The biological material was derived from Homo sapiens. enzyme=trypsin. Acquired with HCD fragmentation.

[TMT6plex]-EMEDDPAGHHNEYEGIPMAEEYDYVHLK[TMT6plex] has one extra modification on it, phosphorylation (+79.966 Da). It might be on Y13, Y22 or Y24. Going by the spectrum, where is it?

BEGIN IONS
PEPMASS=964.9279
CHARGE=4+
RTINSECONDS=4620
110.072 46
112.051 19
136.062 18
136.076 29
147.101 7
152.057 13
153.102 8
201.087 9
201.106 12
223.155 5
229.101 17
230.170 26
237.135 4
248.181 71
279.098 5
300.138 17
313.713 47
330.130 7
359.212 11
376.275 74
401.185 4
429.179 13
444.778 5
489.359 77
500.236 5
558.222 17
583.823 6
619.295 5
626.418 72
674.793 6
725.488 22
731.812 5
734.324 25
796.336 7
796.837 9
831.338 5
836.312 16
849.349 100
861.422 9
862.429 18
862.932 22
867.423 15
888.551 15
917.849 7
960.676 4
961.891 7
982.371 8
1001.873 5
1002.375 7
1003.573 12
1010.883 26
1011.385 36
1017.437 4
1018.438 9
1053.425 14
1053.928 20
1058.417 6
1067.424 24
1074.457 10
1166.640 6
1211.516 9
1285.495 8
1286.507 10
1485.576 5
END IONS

Site = Y13; peptide = [TMT6plex]-EMEDDPAGHHNEY[Phospho]EGIPMAEEYDYVHLK[TMT6plex]. Ion evidence (y12++ at 862.429, b15++ at 1010.883 and b16++ at 1067.424) fits Y13, not Y22. It is Y13, and not Y24, that fits y12++ at 862.429, b15++ at 1010.883 and b16++ at 1067.424.

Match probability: 0.99
Assigned peaks: 110.072: imm(H), 136.076: imm(Y), 201.087: internal AE, 201.106: internal PM-CO, 229.101: internal PM, 230.170: whole tag, 237.135: internal VH, 279.098: internal YD, 300.138: internal PMA, 313.713: y3++, 330.130: internal AEE, 359.212: b1+, 376.275: y1+, 429.179: internal PMAE, 444.778: y5++, 489.359: y2+, 500.236: internal PAGHH, 558.222: internal PMAEE, 583.823: y7++, 619.295: b3+, 626.418: y3+, 674.793: b10++, 725.488: y4+, 731.812: b11++, 734.324: b4+, 796.336: b12++, 796.837: b12++ M+1, 831.338: b5-H2O+, 849.349: b5+, 862.429: y12++, 862.932: y12++ M+1, 888.551: y5+, 917.849: b13++, 960.676: parent-NH3++++, 982.371: b14++, 1001.873: b15-H2O++, 1002.375: b15-NH3++, 1003.573: y6+, 1010.883: b15++, 1011.385: b15++ M+1, 1017.437: b7+, 1058.417: b16-H2O++, 1067.424: b16++, 1074.457: b8+, 1166.640: y7+, 1211.516: b9+